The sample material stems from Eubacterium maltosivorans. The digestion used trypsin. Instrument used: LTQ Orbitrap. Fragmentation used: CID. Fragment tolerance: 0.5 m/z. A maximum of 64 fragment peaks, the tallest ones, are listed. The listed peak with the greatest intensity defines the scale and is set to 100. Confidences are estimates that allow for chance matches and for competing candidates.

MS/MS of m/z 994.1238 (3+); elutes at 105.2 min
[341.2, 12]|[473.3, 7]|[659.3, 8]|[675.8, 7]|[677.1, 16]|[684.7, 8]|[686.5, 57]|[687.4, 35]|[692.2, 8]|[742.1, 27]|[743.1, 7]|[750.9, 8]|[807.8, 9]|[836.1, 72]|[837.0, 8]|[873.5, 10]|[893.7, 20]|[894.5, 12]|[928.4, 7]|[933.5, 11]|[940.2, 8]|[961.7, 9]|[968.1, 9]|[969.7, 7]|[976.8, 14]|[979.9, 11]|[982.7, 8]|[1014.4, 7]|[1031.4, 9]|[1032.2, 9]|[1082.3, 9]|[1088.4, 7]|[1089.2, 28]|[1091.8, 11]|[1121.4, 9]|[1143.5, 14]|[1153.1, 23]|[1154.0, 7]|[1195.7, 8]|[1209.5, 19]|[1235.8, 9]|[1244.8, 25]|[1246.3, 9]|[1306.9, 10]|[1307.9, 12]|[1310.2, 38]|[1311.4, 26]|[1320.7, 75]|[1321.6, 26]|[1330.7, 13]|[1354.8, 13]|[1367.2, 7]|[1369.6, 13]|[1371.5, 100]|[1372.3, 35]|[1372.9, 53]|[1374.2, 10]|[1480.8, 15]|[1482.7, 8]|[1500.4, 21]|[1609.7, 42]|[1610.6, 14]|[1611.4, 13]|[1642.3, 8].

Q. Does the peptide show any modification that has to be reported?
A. No, none to report.

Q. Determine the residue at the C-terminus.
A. K, lysine.

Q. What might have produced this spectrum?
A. YAEEALKYNLDGLEPMEDYEEHPPK (confidence 99%)

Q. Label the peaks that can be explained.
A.
  341.2 y3
  1014.4 y8
  1143.5 y9
  1371.5 y11
  686.5 y11²⁺
  1500.4 y12
  750.9 y12²⁺
  807.8 y13²⁺
  836.1 y14²⁺
  893.7 y15²⁺
  1088.4 y18²⁺
  1209.5 y20²⁺
  1244.8 y21²⁺
  677.1 b6
  1082.3 b9
  1195.7 b10
  684.7 b12²⁺
  1480.8 b13
  1609.7 b14
  1320.7 b22²⁺
  659.3 b6-H2O
  1610.6 b14 M+1

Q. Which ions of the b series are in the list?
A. b6, b9, b10, b12, b13, b14 and b22.

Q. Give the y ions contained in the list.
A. y3, y8, y9, y11, y12, y13, y14, y15, y18, y20 and y21.

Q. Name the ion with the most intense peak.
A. m/z 1371.5 is y11: the last 11 residues (PMEDYEEHPPK), charge 1+.

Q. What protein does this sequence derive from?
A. Ribosome hibernation promoting factor (raiA, A0A4P9CE77), residues 96 to 120.